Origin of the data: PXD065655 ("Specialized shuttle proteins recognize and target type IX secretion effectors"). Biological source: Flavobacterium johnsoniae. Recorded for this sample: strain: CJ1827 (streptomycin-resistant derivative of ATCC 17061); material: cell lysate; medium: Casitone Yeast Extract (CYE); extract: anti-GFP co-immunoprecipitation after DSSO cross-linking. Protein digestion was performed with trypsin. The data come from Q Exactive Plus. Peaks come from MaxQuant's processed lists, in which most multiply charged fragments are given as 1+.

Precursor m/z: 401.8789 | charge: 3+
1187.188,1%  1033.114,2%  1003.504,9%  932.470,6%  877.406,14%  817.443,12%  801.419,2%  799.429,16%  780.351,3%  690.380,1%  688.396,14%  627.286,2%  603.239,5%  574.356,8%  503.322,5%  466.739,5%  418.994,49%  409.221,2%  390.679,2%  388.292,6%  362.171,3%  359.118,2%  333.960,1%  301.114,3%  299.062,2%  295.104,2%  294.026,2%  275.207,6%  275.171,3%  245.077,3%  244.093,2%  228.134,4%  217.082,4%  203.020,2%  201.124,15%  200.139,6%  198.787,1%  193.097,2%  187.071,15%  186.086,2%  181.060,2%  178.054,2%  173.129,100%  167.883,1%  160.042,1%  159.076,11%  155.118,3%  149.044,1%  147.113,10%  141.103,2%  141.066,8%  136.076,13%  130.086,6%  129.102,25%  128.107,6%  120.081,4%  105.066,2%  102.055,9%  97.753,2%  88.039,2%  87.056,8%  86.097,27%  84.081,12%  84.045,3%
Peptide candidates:
- SIADENADLKK, 99%
PTMs: none; Monoisotopic mass: 1202.6143 Da; Precursor mass error: +0.5 ppm; Share of listed intensity explained: 69%; Bonds covered: 9 of 10; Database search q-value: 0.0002; Neutral mass: 1202.615 Da; Order not shown by the fragments: S1-I2
Explained peaks:
84.045	E-H2O immonium
84.081	K-NH3 immonium
86.097	L/I immonium
87.056	N immonium
88.039	D immonium
102.055	E immonium
129.102	y1-H2O
130.086	y1-NH3
147.113	y1
159.076	internal AD-CO
173.129	a2
186.086	internal NA
187.071	internal AD
201.124	b2
217.082	internal DE-CO
244.093	internal EN
245.077	internal DE
275.207	y2
301.114	internal NAD
359.118	internal DEN
388.292	y3
409.221	y7 2+
466.739	y8 2+
503.322	y4
574.356	y5
688.396	y6
799.429	y7-H2O
817.443	y7
932.470	y8
1003.504	y9